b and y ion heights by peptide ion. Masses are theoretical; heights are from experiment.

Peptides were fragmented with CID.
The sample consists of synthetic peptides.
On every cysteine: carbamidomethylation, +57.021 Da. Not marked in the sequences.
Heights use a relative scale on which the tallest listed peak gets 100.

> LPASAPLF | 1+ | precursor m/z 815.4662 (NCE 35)
• 279.170 2 <y2>
• 282.181 8 <b3>
• 369.213 9 <b4>
• 376.223 66 <y3>
• 440.250 100 <b5>
• 447.260 12 <y4>
• 534.292 6 <y5>
• 537.303 10 <b6>
• 605.329 7 <y6>
• 650.387 62 <b7>
• 702.382 21 <y7>

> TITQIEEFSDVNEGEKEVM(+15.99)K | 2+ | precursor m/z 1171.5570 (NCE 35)
• 393.217 7 <y3>
• 444.245 8 <b4>
• 522.259 19 <y4>
• 557.329 13 <b5>
• 589.790 2 <y10(2+)>
• 647.303 1 <y11(2+)>
• 650.354 28 <y5>
• 686.372 11 <b6>
• 690.819 4 <y12(2+)>
• 764.353 2 <y13(2+)>
• 779.397 9 <y6>
• 815.415 14 <b7>
• 828.875 3 <y14(2+)>
• 836.418 42 <y7>
• 893.396 9 <y15(2+)>
• 910.931 3 <b16(2+)>
• 949.938 22 <y16(2+)>
• 962.483 18 <b8>
• 965.461 24 <y8>
• 975.452 7 <b17(2+)>
• 1013.967 13 <y17(2+)>
• 1024.987 8 <b18(2+)>
• 1049.515 16 <b9>
• 1064.491 100 <y18(2+)>
• 1079.504 74 <y9>
• 1098.504 6 <b19(2+)>
• 1121.033 5 <y19(2+)>
• 1178.572 21 <y10>
• 1263.610 17 <b11>
• 1293.599 36 <y11>
• 1377.653 6 <b12>
• 1380.631 72 <y12>
• 1506.696 20 <b13>
• 1527.700 52 <y13>
• 1563.717 1 <b14>
• 1656.742 34 <y14>
• 1692.760 8 <b15>
• 1785.785 30 <y15>
• 1820.855 3 <b16>
• 1898.869 7 <y16>
• 1949.897 15 <b17>

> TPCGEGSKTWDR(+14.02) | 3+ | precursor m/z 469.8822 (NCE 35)
• 189.135 14 <y1>
• 199.108 7 <b2>
• 296.148 12 <y4(2+)>
• 304.162 12 <y2>
• 359.138 7 <b3>
• 360.195 7 <y5(2+)>
• 403.711 71 <y6(2+)>
• 409.179 7 <b8(2+)>
• 416.160 10 <b4>
• 432.222 50 <y7(2+)>
• 459.703 17 <b9(2+)>
• 490.241 40 <y3>
• 496.743 10 <y8(2+)>
• 525.254 60 <y9(2+)>
• 545.202 10 <b5>
• 552.743 7 <b10(2+)>
• 591.289 33 <y4>
• 602.224 12 <b6>
• 605.269 100 <y10(2+)>
• 610.256 19 <b11(2+)>
• 653.796 62 <y11(2+)>
• 689.256 29 <b7>
• 817.351 10 <b8>

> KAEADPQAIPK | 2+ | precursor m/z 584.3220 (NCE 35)
• 200.139 2 <b2>
• 244.166 39 <y2>
• 329.182 3 <b3>
• 357.250 3 <y3>
• 400.219 2 <b4>
• 406.201 3 <b8(2+)>
• 428.287 3 <y4>
• 515.246 48 <b5>
• 520.275 1 <y10(2+)>
• 653.398 66 <y6>
• 740.357 3 <b7>
• 768.425 6 <y7>
• 811.394 10 <b8>
• 839.462 10 <y8>
• 924.479 100 <b9>
• 968.505 16 <y9>
• 1039.542 25 <y10>

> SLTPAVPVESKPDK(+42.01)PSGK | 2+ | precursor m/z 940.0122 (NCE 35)
• 388.219 4 <y4>
• 470.261 2 <b5>
• 558.325 12 <y5>
• 569.329 9 <b6>
• 655.851 15 <y12(2+)>
• 666.382 1 <b7>
• 705.385 6 <y13(2+)>
• 765.451 1 <b8>
• 770.404 12 <y7>
• 789.430 54 <y15(2+)>
• 839.954 14 <y16(2+)>
• 866.959 2 <b17(2+)>
• 894.493 4 <b9>
• 896.496 3 <y17(2+)>
• 898.499 5 <y8>
• 985.531 8 <y9>
• 1109.620 2 <b11>
• 1114.574 6 <y10>
• 1213.642 2 <y11>
• 1310.695 100 <y12>
• 1321.700 12 <b13>
• 1409.763 4 <y13>
• 1480.801 1 <y14>
• 1491.805 6 <b14>
• 1577.853 4 <y15>

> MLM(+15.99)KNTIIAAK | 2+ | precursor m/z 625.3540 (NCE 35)
• 218.150 15 <y2>
• 289.187 31 <y3>
• 392.167 15 <b3>
• 402.271 23 <y4>
• 503.292 100 <y9(2+)>
• 515.355 8 <y5>
• 520.262 8 <b4>
• 552.301 8 <b10(2+)>
• 559.834 38 <y10(2+)>
• 616.403 92 <y6>
• 730.446 62 <y7>
• 848.437 15 <b7>
• 858.541 62 <y8>
• 961.521 23 <b8>
• 1005.576 31 <y9>
• 1032.558 15 <b9>
• 1103.595 23 <b10>

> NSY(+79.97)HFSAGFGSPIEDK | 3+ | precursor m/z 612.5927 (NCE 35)
• 202.082 1 <b2>
• 262.140 8 <y2>
• 301.163 11 <y5(2+)>
• 344.679 5 <y6(2+)>
• 365.123 3 <b5(2+)>
• 373.190 6 <y7(2+)>
• 391.182 7 <y3>
• 408.639 4 <b6(2+)>
• 444.158 9 <b7(2+)>
• 445.112 2 <b3>
• 446.724 19 <y8(2+)>
• 472.669 11 <b8(2+)>
• 475.235 12 <y9(2+)>
• 504.266 52 <y4>
• 510.753 12 <y10(2+)>
• 546.203 59 <b9(2+)>
• 574.714 30 <b10(2+)>
• 582.171 7 <b4>
• 601.319 82 <y5>
• 618.229 2 <b11(2+)>
• 627.804 1 <y12(2+)>
• 688.351 31 <y6>
• 696.333 3 <y13(2+)>
• 723.298 5 <b13(2+)>
• 729.239 3 <b5>
• 745.373 100 <y7>
• 787.819 7 <b14(2+)>
• 816.271 8 <b6>
• 817.848 21 <y14(2+)>
• 845.333 8 <b15(2+)>
• 861.364 10 <y15(2+)>
• 887.308 16 <b7>
• 892.441 17 <y8>
• 944.330 21 <b8>
• 949.463 20 <y9>
• 1020.500 4 <y10>
• 1091.398 5 <b9>
• 1148.420 2 <b10>
• 1235.452 2 <b11>

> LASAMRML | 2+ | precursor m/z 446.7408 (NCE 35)
• 132.102 2 <y1>
• 185.128 30 <b2>
• 263.142 3 <y2>
• 272.160 7 <b3>
• 315.673 5 <b6(2+)>
• 343.198 5 <b4>
• 354.680 13 <y6(2+)>
• 381.193 14 <b7(2+)>
• 390.199 11 <y7(2+)>
• 419.243 13 <y3>
• 474.238 2 <b5>
• 550.284 24 <y4>
• 621.321 11 <y5>
• 630.339 5 <b6>
• 708.353 100 <y6>
• 761.380 12 <b7>
• 779.390 7 <y7>

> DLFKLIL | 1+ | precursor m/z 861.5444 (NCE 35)
• 358.270 1 <y3>
• 376.187 8 <b3>
• 486.365 4 <y4>
• 504.282 11 <b4>
• 617.366 38 <b5>
• 633.433 4 <y5>
• 730.450 100 <b6>
• 746.517 2 <y6>

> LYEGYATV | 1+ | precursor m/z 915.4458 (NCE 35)
• 277.155 2 <b2>
• 406.197 2 <b3>
• 453.234 3 <y4>
• 463.219 7 <b4>
• 510.256 7 <y5>
• 626.282 40 <b5>
• 639.298 32 <y6>
• 697.319 100 <b6>
• 798.367 85 <b7>
• 802.362 2 <y7>

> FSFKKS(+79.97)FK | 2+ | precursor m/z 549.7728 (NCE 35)
• 235.108 14 <b2>
• 255.639 1 <b4(2+)>
• 294.181 68 <y2>
• 295.141 6 <y4(2+)>
• 359.188 3 <y5(2+)>
• 382.176 6 <b3>
• 403.186 7 <b6(2+)>
• 432.723 52 <y6(2+)>
• 461.180 28 <y3>
• 476.239 47 <y7(2+)>
• 510.271 48 <b4>
• 589.275 25 <y4>
• 638.366 100 <b5>
• 717.370 13 <y5>
• 805.364 5 <b6>
• 864.438 14 <y6>
• 951.470 5 <y7>
• 952.433 10 <b7>